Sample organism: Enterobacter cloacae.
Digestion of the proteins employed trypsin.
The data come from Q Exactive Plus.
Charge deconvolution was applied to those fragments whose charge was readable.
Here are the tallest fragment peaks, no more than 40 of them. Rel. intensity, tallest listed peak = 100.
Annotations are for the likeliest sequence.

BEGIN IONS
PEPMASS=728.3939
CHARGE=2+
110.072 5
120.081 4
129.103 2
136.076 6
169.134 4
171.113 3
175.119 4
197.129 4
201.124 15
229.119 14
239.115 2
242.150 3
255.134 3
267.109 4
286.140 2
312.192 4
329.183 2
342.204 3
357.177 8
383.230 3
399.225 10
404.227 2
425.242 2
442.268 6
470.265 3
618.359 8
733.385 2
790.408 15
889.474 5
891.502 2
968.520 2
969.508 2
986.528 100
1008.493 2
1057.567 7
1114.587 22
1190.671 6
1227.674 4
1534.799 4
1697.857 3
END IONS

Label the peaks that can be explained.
[(175.119, "y1"), (404.227, "y4"), (618.359, "y6"), (733.385, "y7"), (790.408, "y8"), (889.474, "y9"), (986.528, "y10"), (1057.567, "y11"), (1114.587, "y12"), (1227.674, "y13"), (229.119, "b2"), (342.204, "b3"), (399.225, "b4"), (470.265, "b5"), (968.520, "y10-H2O"), (969.508, "y10-NH3"), (201.124, "a2"), (442.268, "a5"), (169.134, "int. PV-CO"), (171.113, "int. LG"), (197.129, "int. PV"), (242.150, "int. LGA")]

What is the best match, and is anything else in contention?
1. DILGAPVGDTLTGAR (confident, 99%)

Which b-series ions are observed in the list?
b2, b3, b4 and b5.

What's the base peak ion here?
m/z 986.528 corresponds to y10, i.e. the last 10 residues (PVGDTLTGAR), charge 1+.

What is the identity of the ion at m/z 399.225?
Ion b4 is the peak at m/z 399.225: the first 4 residues (DILG), charge 1+.

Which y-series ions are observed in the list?
y1, y4, y6, y7, y8, y9, y10, y11, y12 and y13.